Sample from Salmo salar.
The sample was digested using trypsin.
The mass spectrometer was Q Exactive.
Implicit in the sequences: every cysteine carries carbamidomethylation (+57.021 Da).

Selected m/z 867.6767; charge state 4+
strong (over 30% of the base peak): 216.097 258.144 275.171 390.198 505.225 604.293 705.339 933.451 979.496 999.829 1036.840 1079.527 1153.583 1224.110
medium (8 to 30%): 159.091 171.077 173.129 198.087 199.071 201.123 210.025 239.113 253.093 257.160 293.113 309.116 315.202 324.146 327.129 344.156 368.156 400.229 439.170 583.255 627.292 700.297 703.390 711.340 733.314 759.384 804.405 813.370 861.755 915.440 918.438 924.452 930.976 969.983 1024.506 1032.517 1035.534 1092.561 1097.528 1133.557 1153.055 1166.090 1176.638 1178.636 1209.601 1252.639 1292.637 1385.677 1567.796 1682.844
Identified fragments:
275.171  y2 +QK
390.198  y3 +D
505.225  y4 +D
604.293  y5 +V
705.339  y6 +T
804.405  y7 +V
933.451  y8 +E
1032.517  y9 +V
1133.557  y10 +T
759.384  y13²⁺ +RDI
1035.534  y18²⁺
1092.561  y19²⁺ +N
1166.090  y20²⁺ +F
861.755  y22³⁺ +HD
216.097  b2 +TN
344.156  b3 +Q
918.438  b16²⁺
257.160  y2-H2O
258.144  y2-NH3
915.440  y8-H2O
969.983  y17-H2O²⁺
198.087  b2-H2O
199.071  b2-NH3
327.129  b3-NH3
583.255  b6-NH3
173.129  internal-TV-CO
201.123  internal-TV
253.093  internal-HD
324.146  internal-WH
439.170  internal-WHD
711.340  internal-PNLDRD
159.091  Imm-W
Best match: TNQQGAVWHDFNLPNLDRDITVEVTVDDQK [99%]
PTMs: none | Chemical formula: C150H231N43O52 | Calculated mass: 3466.6753 Da | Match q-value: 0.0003 | Protein match: Complement C4 (LOC106573398, A0ABM3EVL7) | Position in protein: 412-441 | Organism: Salmo salar